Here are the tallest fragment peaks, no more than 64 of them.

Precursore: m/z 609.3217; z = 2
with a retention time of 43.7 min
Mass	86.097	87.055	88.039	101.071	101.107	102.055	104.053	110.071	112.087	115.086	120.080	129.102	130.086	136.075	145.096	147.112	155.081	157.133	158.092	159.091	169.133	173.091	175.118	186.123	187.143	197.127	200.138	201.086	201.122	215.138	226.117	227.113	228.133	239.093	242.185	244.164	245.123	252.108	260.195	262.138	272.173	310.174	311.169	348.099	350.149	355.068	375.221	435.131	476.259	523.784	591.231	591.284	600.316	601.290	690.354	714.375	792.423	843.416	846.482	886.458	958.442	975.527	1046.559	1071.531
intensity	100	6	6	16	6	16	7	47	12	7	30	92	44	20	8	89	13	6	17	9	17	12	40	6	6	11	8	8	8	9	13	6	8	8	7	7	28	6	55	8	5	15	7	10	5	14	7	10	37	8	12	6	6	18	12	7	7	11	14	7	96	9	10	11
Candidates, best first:
- LTRDDIEDLK | 99%
Modifications: none
Molecular formula: C51H88N14O20
Error: -0.9 ppm
Share of listed intensity explained: 52%
Backbone bonds with an ion: 6 of 9
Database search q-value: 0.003
Source protein: tRNA (adenine(58)-N(1))-methyltransferase non-catalytic subunit TRM6 (TRMT6, A0A671U5F9)
Stretches of unproven order: L1-T2, R3-D5
Fragment ions:
86.10,imm L/I
958.44,b8
129.10,y1-H2O
147.11,y1
260.20,y2
130.09,y1-NH3
601.29,b5
102.06,imm E
112.09,imm R-NH3
1071.53,b9
197.13,b2-H2O
843.42,b7
215.14,b2
242.19,y2-H2O
375.22,y3
714.38,b6
187.14,a2
600.32,precursor-H2O++
88.04,imm D
101.11,imm K

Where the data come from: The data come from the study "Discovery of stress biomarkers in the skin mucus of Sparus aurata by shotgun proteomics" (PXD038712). The sample was obtained from Sparus aurata. Sample conditions: material: skin mucus; treatment: hypoxia. Protein digestion was performed with trypsin. Instrument | Q Exactive.